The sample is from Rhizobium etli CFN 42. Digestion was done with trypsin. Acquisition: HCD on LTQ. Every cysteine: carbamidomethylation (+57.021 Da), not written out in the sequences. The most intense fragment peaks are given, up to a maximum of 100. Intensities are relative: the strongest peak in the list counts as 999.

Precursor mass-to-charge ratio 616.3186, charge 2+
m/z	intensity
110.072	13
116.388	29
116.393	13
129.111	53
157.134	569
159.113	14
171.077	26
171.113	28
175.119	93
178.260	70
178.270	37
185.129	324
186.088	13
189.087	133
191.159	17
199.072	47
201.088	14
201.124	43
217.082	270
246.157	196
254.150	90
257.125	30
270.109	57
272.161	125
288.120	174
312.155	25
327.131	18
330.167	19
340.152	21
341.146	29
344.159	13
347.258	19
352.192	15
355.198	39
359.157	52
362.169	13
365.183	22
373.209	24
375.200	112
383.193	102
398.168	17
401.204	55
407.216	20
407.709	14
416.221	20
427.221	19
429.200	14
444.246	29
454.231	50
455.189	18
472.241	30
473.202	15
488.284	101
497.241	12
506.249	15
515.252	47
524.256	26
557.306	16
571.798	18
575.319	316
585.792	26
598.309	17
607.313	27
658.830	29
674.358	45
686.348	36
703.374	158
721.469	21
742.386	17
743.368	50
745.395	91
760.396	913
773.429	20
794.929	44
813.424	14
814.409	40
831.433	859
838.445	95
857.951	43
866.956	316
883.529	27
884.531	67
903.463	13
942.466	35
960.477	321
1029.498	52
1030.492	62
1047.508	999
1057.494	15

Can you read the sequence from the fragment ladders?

The precursor ion at m/z 616.3186 carries charge 2+, so its neutral mass is 1230.623 Da.

Stepping through the y ions from the C-terminus, beginning from water plus a proton (19.018):
y1 175.119: +156.101 = R
y2 246.157: +71.038 = A
y3 375.200: +129.043 = E
y4 488.284: +113.084 = L/I
y5 575.319: +87.035 = S
y6 703.374: +128.055 = Q
y7 760.396: +57.022 = G
y8 831.433: +71.037 = A
y9 960.477: +129.044 = E
y10 1047.508: +87.031 = S
What remains between the final y ion and the whole peptide (MH+)? 184.12 = perhaps A + L/I (order unknown)

The b series goes from the N-terminus, and its starting value is a proton (1.007):
b2 185.129: +184.122 = perhaps A + L/I (order unknown)
b3 272.161: +87.032 = S
b4 401.204: +129.043 = E
b5 472.241: +71.037 = A

That gives [184.122]SEAGQSLEAR; these steps do not settle the rest. Leu and Ile weigh the same, so both are written L.

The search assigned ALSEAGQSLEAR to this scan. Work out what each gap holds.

- AL: calculated 184.121, observed 184.122
The whole peptide comes to 1230.620 Da, against 1230.623 measured.

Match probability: 0.99
Ions assigned: 1047.508 y10 | 760.396 y7 | 831.433 y8 | 157.134 a2 | 185.129 b2 | 960.477 y9 | 575.319 y5 | 217.082 int. SE | 246.157 y2 | 288.120 int. SEA | 703.374 y6 | 189.087 int. SE-CO | 272.161 b3 | 375.200 y3 | 383.193 b4-H2O | 488.284 y4 | 175.119 y1 | 254.150 b3-H2O | 1030.492 y10-NH3 | 270.109 int. SEA-H2O | 401.204 b4 | 1029.498 y10-H2O | 454.231 b5-H2O | 743.368 y7-NH3 | 199.072 int. SE-H2O | 515.252 y10-H2O 2+ | 201.124 int. LS | 814.409 y8-NH3 | 686.348 y6-NH3 | 942.466 y9-H2O | 472.241 b5 | 257.125 int. AGQ | 444.246 a5 | 607.313 precursor-H2O 2+ | 524.256 y10 2+ | 312.155 int. LSE-H2O | 373.209 a4 | 407.216 y8-H2O 2+ | 416.221 y8 2+ | 330.167 int. LSE | 571.798 y11-H2O 2+ | 742.386 y7-H2O | 557.306 y5-H2O | 352.192 y6 2+ | 813.424 y8-H2O | 407.709 y8-NH3 2+ | 201.088 int. EA | 344.159 int. AGQS | 186.088 int. GQ